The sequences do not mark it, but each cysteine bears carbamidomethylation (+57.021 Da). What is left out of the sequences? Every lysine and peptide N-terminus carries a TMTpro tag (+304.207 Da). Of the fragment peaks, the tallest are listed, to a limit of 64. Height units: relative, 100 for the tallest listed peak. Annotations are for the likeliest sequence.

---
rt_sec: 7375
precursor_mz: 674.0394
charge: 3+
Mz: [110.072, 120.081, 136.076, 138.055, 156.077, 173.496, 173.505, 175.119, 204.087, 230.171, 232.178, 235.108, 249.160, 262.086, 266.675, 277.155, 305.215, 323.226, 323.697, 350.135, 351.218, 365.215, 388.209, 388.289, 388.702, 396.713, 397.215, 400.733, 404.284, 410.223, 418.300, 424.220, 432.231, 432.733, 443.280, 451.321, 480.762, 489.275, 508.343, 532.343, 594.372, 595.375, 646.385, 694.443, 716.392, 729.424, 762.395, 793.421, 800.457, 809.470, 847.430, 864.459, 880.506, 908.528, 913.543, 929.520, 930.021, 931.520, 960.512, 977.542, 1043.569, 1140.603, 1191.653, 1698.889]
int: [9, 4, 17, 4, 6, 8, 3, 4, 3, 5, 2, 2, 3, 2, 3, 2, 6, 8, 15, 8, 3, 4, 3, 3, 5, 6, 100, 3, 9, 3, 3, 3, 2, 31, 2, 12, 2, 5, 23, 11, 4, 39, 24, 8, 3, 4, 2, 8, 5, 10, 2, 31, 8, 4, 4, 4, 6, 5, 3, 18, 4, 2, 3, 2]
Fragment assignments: 136.076: Imm-Y, 235.108: int YA, 249.160: int LY-CO, 262.086: int NM(+15.99), 277.155: int LY, 305.215: cleaved tag, 350.135: int YAD, 404.284: b1, 451.321: y1, 508.343: y2, 532.343: b2, 595.375: y3, 646.385: b3, 694.443: y4, 729.424: b4-CH4SO, 793.421: b4, 800.457: b5-CH4SO, 809.470: y5, 847.430: b5-NH3, 864.459: b5, 880.506: y6, 913.543: b6-CH4SO, 960.512: b6-NH3, 977.542: b6, 1043.569: y7, 1140.603: b7
Putative IDs:
1) VQNM(+15.99)ALYADVSGK, 0.99
Modifications: oxidation on M4; Chemical formula: C76[13C]14H148N18[15N]4O27S; Calculated monoisotopic mass: 2019.0956 Da; Intensity explained: 48%; Cleavages seen: 12 of 12; From protein: Translocon-associated protein subunit delta (Ssr4, Q62186); Residues: 60-72; Residues the ladder does not order: none

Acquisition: The sample was sourced from Mus musculus. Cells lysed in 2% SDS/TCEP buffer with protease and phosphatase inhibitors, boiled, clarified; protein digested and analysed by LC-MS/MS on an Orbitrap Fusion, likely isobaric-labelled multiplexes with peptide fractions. Digestion enzyme: trypsin. Instrument = Orbitrap Fusion; fragmentation = HCD.